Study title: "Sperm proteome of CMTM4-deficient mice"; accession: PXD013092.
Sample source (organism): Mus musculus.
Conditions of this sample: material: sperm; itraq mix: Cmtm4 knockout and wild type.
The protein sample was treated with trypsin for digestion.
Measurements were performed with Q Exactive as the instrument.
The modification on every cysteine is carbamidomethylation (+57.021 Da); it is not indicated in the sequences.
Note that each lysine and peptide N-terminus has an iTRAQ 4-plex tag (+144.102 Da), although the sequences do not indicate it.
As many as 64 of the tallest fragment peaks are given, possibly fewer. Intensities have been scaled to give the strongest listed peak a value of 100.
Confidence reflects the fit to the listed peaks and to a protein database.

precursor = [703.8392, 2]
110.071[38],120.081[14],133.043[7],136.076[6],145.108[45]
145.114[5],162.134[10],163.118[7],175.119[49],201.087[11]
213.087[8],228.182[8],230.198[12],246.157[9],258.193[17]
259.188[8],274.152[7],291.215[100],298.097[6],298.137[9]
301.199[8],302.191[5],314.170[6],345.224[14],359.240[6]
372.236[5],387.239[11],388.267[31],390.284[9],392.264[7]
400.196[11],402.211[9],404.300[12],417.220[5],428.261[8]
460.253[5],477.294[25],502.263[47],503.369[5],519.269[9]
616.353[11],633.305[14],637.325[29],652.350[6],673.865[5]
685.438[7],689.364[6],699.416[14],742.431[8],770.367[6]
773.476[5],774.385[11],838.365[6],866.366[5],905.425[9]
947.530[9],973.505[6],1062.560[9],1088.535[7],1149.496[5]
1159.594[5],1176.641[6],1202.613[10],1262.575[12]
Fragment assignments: 291.215 (y1 +K) | 477.294 (y2 +W) | 637.325 (y3 +C) | 774.385 (y4 +H) | 905.425 (y5 +M) | 1149.496 (y7 +ED) | 258.193 (b1 +L) | 387.239 (b2 +E) | 502.263 (b3 +D) | 633.305 (b4 +M) | 770.367 (b5 +H) | 230.198 (a1) | 359.240 (a2) | 110.071 (immonium H) | 133.043 (immonium C(cam)) | 145.108 (intact tag)
Ranked matches:
* LEDMHCWK 99%
Calculated monoisotopic mass: 1405.6726 Da | Share of listed intensity explained: 46% | Protein match: Tektin-4 (Tekt4, Q149S1) | Location: 107-114